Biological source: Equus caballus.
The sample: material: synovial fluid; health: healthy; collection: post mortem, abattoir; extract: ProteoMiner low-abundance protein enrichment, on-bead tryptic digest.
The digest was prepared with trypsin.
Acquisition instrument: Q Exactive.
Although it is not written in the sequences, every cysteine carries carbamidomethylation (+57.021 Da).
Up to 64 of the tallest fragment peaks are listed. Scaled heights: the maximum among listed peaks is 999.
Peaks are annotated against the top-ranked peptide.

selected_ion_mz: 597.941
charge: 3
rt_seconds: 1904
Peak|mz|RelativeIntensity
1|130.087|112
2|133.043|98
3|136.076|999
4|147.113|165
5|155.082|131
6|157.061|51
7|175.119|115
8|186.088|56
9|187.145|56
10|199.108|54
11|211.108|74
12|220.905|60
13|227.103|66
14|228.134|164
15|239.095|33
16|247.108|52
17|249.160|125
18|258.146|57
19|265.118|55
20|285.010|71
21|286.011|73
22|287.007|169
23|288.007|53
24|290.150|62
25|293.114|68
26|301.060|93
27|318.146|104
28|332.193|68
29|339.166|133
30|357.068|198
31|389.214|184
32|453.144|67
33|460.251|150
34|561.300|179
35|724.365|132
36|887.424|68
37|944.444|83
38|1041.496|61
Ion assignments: 130.087 -> y1-17 | 133.043 -> imm C(cam) | 136.076 -> imm Y | 147.113 -> y1 | 155.082 -> internal PG | 186.088 -> internal GQ | 211.108 -> b2-17 | 228.134 -> b2 | 247.108 -> internal YT-18 | 258.146 -> y2-17 | 265.118 -> internal YT | 293.114 -> internal YE | 318.146 -> internal PGY | 332.193 -> y3 | 389.214 -> y4 | 453.144 -> internal YEC | 460.251 -> y5 | 561.300 -> y6 | 724.365 -> y7 | 887.424 -> y8 | 944.444 -> y9 | 1041.496 -> y10
Top hit: VQYECAPGYYTAGGQK
Confidence: high
Elemental formula: C79H114N20O26S
Monoisotopic mass: 1790.7934 Da
Intensity explained: 69%
Backbone bonds with an ion: 10 of 15
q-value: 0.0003
Source protein: Coagulation factor XIII B chain (F13B, A0A9L0S2P1)
Position in protein: 230-245
Precursor neutral mass: 1790.801 Da
Residues the ladder does not order: V1-Q2, Y3-A6, G14-Q15